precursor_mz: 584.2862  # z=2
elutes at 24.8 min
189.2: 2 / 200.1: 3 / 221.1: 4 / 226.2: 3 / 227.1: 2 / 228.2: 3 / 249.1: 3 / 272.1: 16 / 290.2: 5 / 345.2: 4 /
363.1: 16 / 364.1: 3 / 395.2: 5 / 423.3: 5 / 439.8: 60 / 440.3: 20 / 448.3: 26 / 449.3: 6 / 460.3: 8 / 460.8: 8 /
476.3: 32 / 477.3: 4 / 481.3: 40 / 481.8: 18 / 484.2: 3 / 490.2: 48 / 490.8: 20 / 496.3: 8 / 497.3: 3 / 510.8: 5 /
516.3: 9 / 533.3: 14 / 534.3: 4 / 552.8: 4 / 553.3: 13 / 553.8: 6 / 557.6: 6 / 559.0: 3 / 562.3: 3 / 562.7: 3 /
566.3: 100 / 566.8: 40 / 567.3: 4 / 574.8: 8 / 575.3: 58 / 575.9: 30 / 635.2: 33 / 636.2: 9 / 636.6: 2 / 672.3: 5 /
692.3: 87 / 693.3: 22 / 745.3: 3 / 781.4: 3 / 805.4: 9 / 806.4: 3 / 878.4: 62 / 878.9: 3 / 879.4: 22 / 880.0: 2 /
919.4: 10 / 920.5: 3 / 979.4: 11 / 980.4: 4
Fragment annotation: a2 = 221.1, b2 = 249.1, a4 = 448.3, y7++ = 460.3, b4 = 476.3, b4 iso1 = 477.3, y8++ = 510.8, y5 = 692.3, y5 iso1 = 693.3, y7 = 919.4, y7 iso1 = 920.5
Peptide call: M[Oxidation]TLNVMTWR
Probability: 90%
Alternatives: M[Oxidation]TNLVMTWR (5%)
Chemical formula: C50H82N14O14S2; Theoretical neutral mass: 1166.5576 Da; Precursor mass error: +0.2 ppm; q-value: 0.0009; Protein's organism: Homo sapiens; Precursor neutral mass: 1166.558 Da; Order not shown by the fragments: L3-N4, V5-R9

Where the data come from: In terms of species, the sample is from Homo sapiens. Sample details: strain: primary aortic vascular smooth muscle cells; material: decellularized extracellular matrix; genotype: control; treatment: EGFP control adenovirus; cell state: young (early passage). Enzyme: trypsin. Mass spectrometer used: Orbitrap Fusion Lumos. Fragment m/z values are accurate only to about 0.5.